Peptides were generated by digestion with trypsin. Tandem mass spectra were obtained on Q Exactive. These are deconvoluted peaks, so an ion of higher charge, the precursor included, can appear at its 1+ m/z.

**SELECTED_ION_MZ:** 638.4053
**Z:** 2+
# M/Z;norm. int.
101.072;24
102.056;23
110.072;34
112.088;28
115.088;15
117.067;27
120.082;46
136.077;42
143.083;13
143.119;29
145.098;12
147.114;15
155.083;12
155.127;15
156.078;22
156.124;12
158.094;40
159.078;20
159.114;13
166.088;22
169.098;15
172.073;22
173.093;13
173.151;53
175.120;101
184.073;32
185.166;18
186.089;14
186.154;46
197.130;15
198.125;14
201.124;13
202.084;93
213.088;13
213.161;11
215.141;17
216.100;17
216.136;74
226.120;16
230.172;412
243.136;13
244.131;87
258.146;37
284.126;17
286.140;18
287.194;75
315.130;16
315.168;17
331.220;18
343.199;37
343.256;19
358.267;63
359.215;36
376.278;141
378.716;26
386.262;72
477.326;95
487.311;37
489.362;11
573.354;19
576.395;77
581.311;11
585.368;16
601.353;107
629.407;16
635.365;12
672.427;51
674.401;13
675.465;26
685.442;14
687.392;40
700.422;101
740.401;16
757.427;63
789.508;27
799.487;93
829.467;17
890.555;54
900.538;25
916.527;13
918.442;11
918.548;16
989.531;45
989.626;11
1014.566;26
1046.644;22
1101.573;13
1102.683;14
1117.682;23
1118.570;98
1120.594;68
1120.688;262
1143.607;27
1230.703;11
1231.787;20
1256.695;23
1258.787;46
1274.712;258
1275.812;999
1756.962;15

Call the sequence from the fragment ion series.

The neutral mass is 1274.796 Da for the 2+ precursor at m/z 638.4053.

Here is the y series, read from the C-terminus and starting from water plus a proton (19.018):
y1 376.278: +357.260 = K(+229.16)
y2 477.326: +101.048 = T
y3 576.395: +99.069 = V
y4 675.465: +99.070 = V
y5 789.508: +114.043 = N
y6 890.555: +101.047 = T
y7 989.626: +99.071 = V
The gap from the last y ion to the whole peptide (MH+) is 286.18, which corresponds to G with the terminal +229.16

b ladder (N-terminus first), start = proton (1.007):
b1 287.194: +286.187 = G with the terminal +229.16
b2 386.262: +99.068 = V
b3 487.311: +101.049 = T
b4 601.353: +114.042 = N
b5 700.422: +99.069 = V
b6 799.487: +99.065 = V
b7 900.538: +101.051 = T
MH+ minus water minus the last b ion: 357.25 = K(+229.16)

Matched peptide: [+229.1629]-GVTNVVTK[+229.1629]. Calculated mass: 1274.796 Da.

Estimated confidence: very high
Ion assignments:
230.172	intact tag
287.194	b1
358.267	a2
376.278	y1
386.262	b2
477.326	y2
487.311	b3
573.354	a4
576.395	y3
601.353	b4
629.407	p-H2O++
672.427	a5
675.465	y4
700.422	b5
789.508	y5
799.487	b6
890.555	y6
900.538	b7
989.626	y7
1275.812	p